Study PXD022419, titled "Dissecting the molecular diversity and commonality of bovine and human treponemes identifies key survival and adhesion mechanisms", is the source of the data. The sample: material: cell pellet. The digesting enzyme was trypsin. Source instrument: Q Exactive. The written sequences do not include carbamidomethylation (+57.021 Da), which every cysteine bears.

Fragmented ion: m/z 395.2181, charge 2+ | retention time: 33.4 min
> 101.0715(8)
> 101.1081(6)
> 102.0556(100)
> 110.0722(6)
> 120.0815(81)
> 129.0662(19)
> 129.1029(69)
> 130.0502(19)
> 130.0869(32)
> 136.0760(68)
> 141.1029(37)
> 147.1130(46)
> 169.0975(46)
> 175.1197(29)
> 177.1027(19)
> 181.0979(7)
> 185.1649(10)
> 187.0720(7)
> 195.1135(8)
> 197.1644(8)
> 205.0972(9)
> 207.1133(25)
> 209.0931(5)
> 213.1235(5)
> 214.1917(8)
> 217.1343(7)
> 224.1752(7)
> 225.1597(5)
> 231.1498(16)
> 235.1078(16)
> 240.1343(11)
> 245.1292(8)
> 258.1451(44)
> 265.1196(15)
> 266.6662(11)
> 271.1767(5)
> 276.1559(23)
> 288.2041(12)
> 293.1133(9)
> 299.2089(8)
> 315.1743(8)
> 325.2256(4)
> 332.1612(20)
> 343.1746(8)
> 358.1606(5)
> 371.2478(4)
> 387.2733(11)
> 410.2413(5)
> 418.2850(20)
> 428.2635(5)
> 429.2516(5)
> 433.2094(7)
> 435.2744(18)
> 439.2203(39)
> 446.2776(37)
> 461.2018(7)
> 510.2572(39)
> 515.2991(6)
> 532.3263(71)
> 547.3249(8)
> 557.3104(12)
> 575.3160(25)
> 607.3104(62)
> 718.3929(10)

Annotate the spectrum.
m/z 102.0556: imm(E)
m/z 120.0815: imm(F)
m/z 532.3263: y4
m/z 175.1197: y1
m/z 129.0662: b2
m/z 435.2744: y3
m/z 288.2041: y2
m/z 266.6662: y4²⁺
m/z 718.3929: y6
m/z 101.0715: a2
m/z 515.2991: y4-NH3
m/z 271.1767: y2-NH3

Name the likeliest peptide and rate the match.
1. AGEPFIR (confidence 99%)
Further peaks fit a co-eluting peptide: KLGFEPAYEK, charge 3, m/z 394.55; its peaks: y1 147.1130, y2 276.1559, b3 299.2089, y3 439.2203, b4 446.2776, y4 510.2572, y5 607.3104